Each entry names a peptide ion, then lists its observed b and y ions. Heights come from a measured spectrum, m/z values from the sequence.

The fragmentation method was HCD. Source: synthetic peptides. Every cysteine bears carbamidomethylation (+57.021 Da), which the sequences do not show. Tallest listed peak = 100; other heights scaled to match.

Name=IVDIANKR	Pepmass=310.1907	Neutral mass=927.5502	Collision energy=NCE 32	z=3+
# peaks
175.119 = 40.0 "y1"
209.132 = 2.0 "y3^2"
213.160 = 2.0 "b2"
244.651 = 2.0 "y4^2"
301.193 = 8.0 "y5^2"
303.214 = 9.0 "y2"
328.187 = 3.0 "b3"
358.706 = 5.0 "y6^2"
417.257 = 23.0 "y3"
488.294 = 100.0 "y4"
601.378 = 37.0 "y5"
716.405 = 43.0 "y6"

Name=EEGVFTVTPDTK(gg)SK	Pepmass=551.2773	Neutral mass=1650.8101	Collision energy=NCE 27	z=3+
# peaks
147.113 = 2.0 "y1"
234.145 = 2.0 "y2"
259.092 = 3.0 "b2"
316.114 = 1.0 "b3"
395.209 = 65.0 "y6^2"
415.182 = 3.0 "b4"
445.733 = 26.0 "y7^2"
476.283 = 3.0 "y3"
495.267 = 1.0 "y8^2"
545.791 = 1.0 "y9^2"
562.251 = 2.0 "b5"
577.330 = 13.0 "y4"
619.325 = 7.0 "y10^2"
663.298 = 9.0 "b6"
692.357 = 12.0 "y5"
762.367 = 7.0 "b7"
789.410 = 100.0 "y6"
890.458 = 26.0 "y7"
989.526 = 7.0 "y8"
1090.574 = 2.0 "y9"

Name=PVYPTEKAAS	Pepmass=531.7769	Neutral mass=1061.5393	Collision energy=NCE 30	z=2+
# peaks
106.050 = 3.0 "y1"
177.087 = 7.0 "y2"
197.128 = 100.0 "b2"
352.185 = 15.0 "y7^2"
360.192 = 34.0 "b3"
376.219 = 7.0 "y4"
433.716 = 20.0 "y8^2"
443.737 = 10.0 "b8^2"
457.245 = 4.0 "b4"
479.256 = 8.0 "b9^2"
505.262 = 5.0 "y5"
606.309 = 8.0 "y6"
687.335 = 6.0 "b6"
703.362 = 78.0 "y7"
815.430 = 4.0 "b7"
866.425 = 59.0 "y8"
957.504 = 2.0 "b9"
965.494 = 8.0 "y9"

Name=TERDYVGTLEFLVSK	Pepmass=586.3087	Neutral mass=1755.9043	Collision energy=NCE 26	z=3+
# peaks
147.113 = 6.0 "y1"
234.145 = 27.0 "y2"
297.186 = 2.0 "y5^2"
333.148 = 7.0 "b5^2"
333.213 = 19.0 "y3"
382.682 = 5.0 "b6^2"
411.193 = 3.0 "b7^2"
418.250 = 13.0 "y7^2"
446.297 = 15.0 "y4"
461.717 = 10.0 "b8^2"
468.774 = 4.0 "y8^2"
502.226 = 6.0 "b4"
518.259 = 4.0 "b9^2"
582.780 = 7.0 "b10^2"
593.366 = 59.0 "y5"
656.314 = 3.0 "b11^2"
665.289 = 49.0 "b5"
712.856 = 2.0 "b12^2"
722.408 = 100.0 "y6"
763.914 = 2.0 "y13^2"
764.357 = 42.0 "b6"
821.379 = 25.0 "b7"
835.492 = 41.0 "y7"
922.427 = 38.0 "b8"
936.540 = 10.0 "y8"
993.562 = 40.0 "y9"
1035.510 = 7.0 "b9"
1164.553 = 6.0 "b10"

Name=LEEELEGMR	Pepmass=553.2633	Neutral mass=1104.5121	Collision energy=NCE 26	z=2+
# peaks
175.119 = 7.0 "y1"
243.134 = 59.0 "b2"
363.181 = 21.0 "y3"
372.177 = 12.0 "b3"
432.200 = 2.0 "y7^2"
492.223 = 25.0 "y4"
501.219 = 9.0 "b4"
605.308 = 26.0 "y5"
734.350 = 28.0 "y6"
863.393 = 100.0 "y7"
992.435 = 29.0 "y8"

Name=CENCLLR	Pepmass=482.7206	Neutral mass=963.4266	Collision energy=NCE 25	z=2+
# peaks
175.119 = 30.0 "y1"
288.203 = 27.0 "y2"
290.081 = 36.0 "b2"
338.184 = 3.0 "y5^2"
401.287 = 17.0 "y3"
404.123 = 11.0 "b3"
561.318 = 27.0 "y4"
564.154 = 4.0 "b4"
675.361 = 100.0 "y5"
677.238 = 3.0 "b5"
790.322 = 2.0 "b6"
804.403 = 17.0 "y6"

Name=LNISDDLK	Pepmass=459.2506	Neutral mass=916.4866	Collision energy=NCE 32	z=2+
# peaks
147.113 = 20.0 "y1"
228.134 = 95.0 "b2"
260.197 = 57.0 "y2"
341.218 = 3.0 "b3"
345.687 = 1.0 "y6^2"
375.224 = 17.0 "y3"
490.251 = 23.0 "y4"
577.283 = 100.0 "y5"
658.304 = 3.0 "b6"
690.367 = 94.0 "y6"
804.410 = 65.0 "y7"

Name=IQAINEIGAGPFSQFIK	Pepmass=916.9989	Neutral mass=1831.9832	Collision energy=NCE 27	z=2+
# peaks
147.113 = 6.0 "y1"
242.150 = 48.0 "b2"
260.197 = 5.0 "y2"
313.187 = 77.0 "b3"
407.265 = 8.0 "y3"
426.271 = 13.0 "b4"
535.324 = 5.0 "y4"
540.314 = 2.0 "b5"
622.356 = 8.0 "y5"
669.357 = 26.0 "b6"
782.441 = 7.0 "b7"
839.462 = 3.0 "b8"
866.477 = 16.0 "y7"
910.499 = 3.0 "b9"
923.499 = 46.0 "y8"
967.521 = 2.0 "b10"
994.536 = 20.0 "y9"
1051.557 = 100.0 "y10"
1164.641 = 39.0 "y11"
1293.684 = 14.0 "y12"
1407.727 = 41.0 "y13"
1520.811 = 13.0 "y14"
1591.848 = 21.0 "y15"

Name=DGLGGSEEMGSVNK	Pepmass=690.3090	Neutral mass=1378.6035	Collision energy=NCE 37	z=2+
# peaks
147.113 = 18.0 "y1"
173.056 = 27.0 "b2"
261.156 = 78.0 "y2"
286.140 = 25.0 "b3"
343.161 = 7.0 "b4"
360.224 = 28.0 "y3"
447.256 = 27.0 "y4"
504.278 = 68.0 "y5"
635.318 = 57.0 "y6"
764.361 = 39.0 "y7"
893.403 = 20.0 "y8"
980.435 = 21.0 "y9"
1037.457 = 38.0 "y10"
1094.478 = 100.0 "y11"

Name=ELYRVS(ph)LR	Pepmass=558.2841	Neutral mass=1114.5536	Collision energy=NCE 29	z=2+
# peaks
175.119 = 100.0 "y1"
243.134 = 83.0 "b2"
288.203 = 10.0 "y2"
406.197 = 16.0 "b3"
710.371 = 22.0 "y5"
873.434 = 35.0 "y6"

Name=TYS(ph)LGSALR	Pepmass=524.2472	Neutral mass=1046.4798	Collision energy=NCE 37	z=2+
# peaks
175.119 = 19.0 "y1"
265.118 = 16.0 "b2"
288.203 = 4.0 "y2"
359.240 = 7.0 "y3"
432.117 = 3.0 "b3"
446.272 = 18.0 "y4"
503.294 = 100.0 "y5"
616.378 = 40.0 "y6"
783.376 = 7.0 "y7"

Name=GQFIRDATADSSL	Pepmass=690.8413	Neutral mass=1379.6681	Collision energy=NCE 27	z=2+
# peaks
132.102 = 26.0 "y1"
186.087 = 63.0 "b2"
219.134 = 100.0 "y2"
306.166 = 24.0 "y3"
333.156 = 26.0 "b3"
421.193 = 14.0 "y4"
445.230 = 7.0 "b8^2"
446.240 = 5.0 "b4"
480.749 = 8.0 "b9^2"
492.230 = 13.0 "y5"
538.262 = 41.0 "b10^2"
581.778 = 31.0 "b11^2"
625.294 = 6.0 "b12^2"
717.368 = 12.0 "b6"
788.405 = 33.0 "b7"
889.453 = 51.0 "b8"
935.443 = 20.0 "y9"
960.490 = 81.0 "b9"
1048.527 = 17.0 "y10"
1075.517 = 96.0 "b10"
1162.549 = 60.0 "b11"
1195.595 = 28.0 "y11"
1249.581 = 18.0 "b12"

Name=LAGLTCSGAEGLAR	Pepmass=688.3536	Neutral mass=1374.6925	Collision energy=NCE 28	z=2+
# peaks
175.119 = 5.0 "y1"
185.128 = 17.0 "b2"
242.150 = 51.0 "b3"
246.156 = 7.0 "y2"
355.234 = 12.0 "b4"
359.240 = 1.0 "y3"
416.262 = 14.0 "y4"
456.282 = 8.0 "b5"
460.716 = 7.0 "y9^2"
511.240 = 18.0 "y10^2"
545.304 = 11.0 "y5"
567.782 = 4.0 "y11^2"
596.293 = 8.0 "y12^2"
616.341 = 8.0 "y6"
631.812 = 10.0 "y13^2"
673.363 = 32.0 "y7"
703.344 = 2.0 "b7"
760.395 = 50.0 "y8"
920.425 = 68.0 "y9"
960.445 = 1.0 "b10"
1021.473 = 100.0 "y10"
1134.557 = 5.0 "y11"
1191.579 = 24.0 "y12"
1262.616 = 4.0 "y13"

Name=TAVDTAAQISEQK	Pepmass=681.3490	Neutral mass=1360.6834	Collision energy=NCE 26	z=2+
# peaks
147.113 = 18.0 "y1"
173.092 = 47.0 "b2"
272.160 = 21.0 "b3"
404.214 = 23.0 "y3"
491.246 = 40.0 "y4"
559.272 = 19.0 "b6"
595.307 = 39.0 "y11^2"
604.330 = 37.0 "y5"
803.426 = 70.0 "y7"
871.452 = 21.0 "b9"
874.463 = 46.0 "y8"
975.511 = 41.0 "y9"
1090.537 = 100.0 "y10"
1189.606 = 29.0 "y11"